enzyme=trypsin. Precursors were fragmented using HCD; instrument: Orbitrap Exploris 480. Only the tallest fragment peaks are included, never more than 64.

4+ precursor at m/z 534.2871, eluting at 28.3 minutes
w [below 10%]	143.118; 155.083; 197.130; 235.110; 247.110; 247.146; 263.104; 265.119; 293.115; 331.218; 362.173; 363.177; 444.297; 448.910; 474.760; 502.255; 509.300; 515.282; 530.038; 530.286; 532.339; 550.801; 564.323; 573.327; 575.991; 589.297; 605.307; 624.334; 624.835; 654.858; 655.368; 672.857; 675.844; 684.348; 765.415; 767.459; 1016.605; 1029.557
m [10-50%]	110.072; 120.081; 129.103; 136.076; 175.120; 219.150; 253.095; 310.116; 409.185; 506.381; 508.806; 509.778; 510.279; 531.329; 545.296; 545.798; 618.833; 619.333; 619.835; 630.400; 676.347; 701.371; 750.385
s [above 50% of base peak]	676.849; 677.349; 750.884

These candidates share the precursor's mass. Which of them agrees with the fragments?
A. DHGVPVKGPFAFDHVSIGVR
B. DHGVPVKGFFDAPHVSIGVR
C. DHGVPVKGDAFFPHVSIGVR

The answer is DHGVPVKGPFAFDHVSIGVR, option A. The number of matched b and y ions is 20 for A, 16 for B and 16 for C.

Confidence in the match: very high, 99%
Explained peaks: H immonium 110.072, F immonium 120.081, y1 175.120, b2 253.095, b3 310.116, b4 409.185, y4 444.297, y12^3 448.910, b14^3 502.255, y9^2 515.282, p-NH3^4 530.038, p-NH3^4 13C 530.286, y5 531.329, y10^2 550.801, y16^3 575.991, b6 605.307, y11^2 624.334, y11^2 13C 624.835, y6 630.400, y12^2 672.857, b13^2 684.348, y13^2 701.371, y14^2 765.415, y7 767.459, y9 1029.557